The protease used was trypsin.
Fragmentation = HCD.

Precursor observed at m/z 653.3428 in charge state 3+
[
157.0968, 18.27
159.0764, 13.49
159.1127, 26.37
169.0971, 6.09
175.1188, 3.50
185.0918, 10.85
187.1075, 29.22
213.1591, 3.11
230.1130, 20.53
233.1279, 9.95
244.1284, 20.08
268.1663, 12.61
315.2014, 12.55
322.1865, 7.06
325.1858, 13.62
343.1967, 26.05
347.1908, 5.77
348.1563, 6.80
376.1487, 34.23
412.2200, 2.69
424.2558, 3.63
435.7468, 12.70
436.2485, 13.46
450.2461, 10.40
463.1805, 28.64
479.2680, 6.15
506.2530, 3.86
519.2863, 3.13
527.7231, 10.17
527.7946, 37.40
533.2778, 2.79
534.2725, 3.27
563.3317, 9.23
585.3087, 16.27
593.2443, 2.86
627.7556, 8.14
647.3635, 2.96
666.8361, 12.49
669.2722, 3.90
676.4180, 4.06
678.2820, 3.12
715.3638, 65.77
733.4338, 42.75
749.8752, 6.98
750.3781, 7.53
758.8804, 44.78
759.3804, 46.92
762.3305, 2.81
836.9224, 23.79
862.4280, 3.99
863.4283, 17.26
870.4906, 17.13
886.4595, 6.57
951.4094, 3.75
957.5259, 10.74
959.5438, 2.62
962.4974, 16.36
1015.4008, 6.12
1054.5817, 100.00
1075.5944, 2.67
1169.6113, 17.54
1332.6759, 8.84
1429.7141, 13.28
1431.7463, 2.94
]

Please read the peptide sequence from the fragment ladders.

Precursor (3+) at m/z 653.3428: neutral mass 1957.007 Da.

The y ions, taken from the C-terminus, build up from water plus a proton (19.018):
y1 175.1188: +156.1010 = R
y2 322.1865: +147.0677 = F
y3 450.2461: +128.0596 = Q
y4 563.3317: +113.0856 = L/I
y5 676.4180: +113.0863 = L/I
y6 733.4338: +57.0158 = G
y7 870.4906: +137.0568 = H
y8 957.5259: +87.0353 = S
y9 1054.5817: +97.0558 = P
y10 1169.6113: +115.0296 = D
y11 1332.6759: +163.0646 = Y
y12 1429.7141: +97.0382 = P
How far from the last y ion to MH+? 528.30 = residues left unassigned

We read the b series from the N-terminus, starting from a proton (1.007):
b2 187.1075: +186.1002 = tentatively S + V, order unknown
b? 343.1967: +156.0892 = tentatively R, or G + V, order unknown

b 343.1967 plus y 1429.7141 differs from the neutral mass plus two protons by 186.11 = tentatively S + V, order unknown

The steps fix [gap 186.1002][gap 156.0892][gap 186.11]PYDPSHGLLQFR, where a mass stands for residues that they leave open. Each L may be isoleucine.

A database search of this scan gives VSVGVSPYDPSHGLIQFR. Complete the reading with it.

VS weighs 186.100, for the gap of 186.1002.
VG weighs 156.090, for the gap of 156.0892.
VS weighs 186.100, for the gap of 186.11.
Calculated mass 1957.006 Da; observed 1957.007 Da.

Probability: 0.99
Peak labels: {"175.1188": "y1", "322.1865": "y2", "450.2461": "y3", "563.3317": "y4", "676.4180": "y5", "733.4338": "y6", "870.4906": "y7", "435.7468": "y7++", "957.5259": "y8", "479.2680": "y8++", "1054.5817": "y9", "527.7946": "y9++", "1169.6113": "y10", "585.3087": "y10++", "1332.6759": "y11", "666.8361": "y11++", "1429.7141": "y12", "715.3638": "y12++", "758.8804": "y13++", "836.9224": "y15++", "886.4595": "y16++", "187.1075": "b2", "343.1967": "b4", "519.2863": "y9-NH3++", "749.8752": "y13-H2O++", "750.3781": "y13-NH3++", "169.0971": "b2-H2O", "268.1663": "b3-H2O", "325.1858": "b4-H2O", "424.2558": "b5-H2O", "159.1127": "a2", "315.2014": "a4", "157.0968": "int. VG", "185.0918": "int. SP", "244.1284": "int. SVG", "348.1563": "int. SPY", "376.1487": "int. PYD", "463.1805": "int. SPYD", "436.2485": "y7++ iso1", "759.3804": "y13++ iso1"}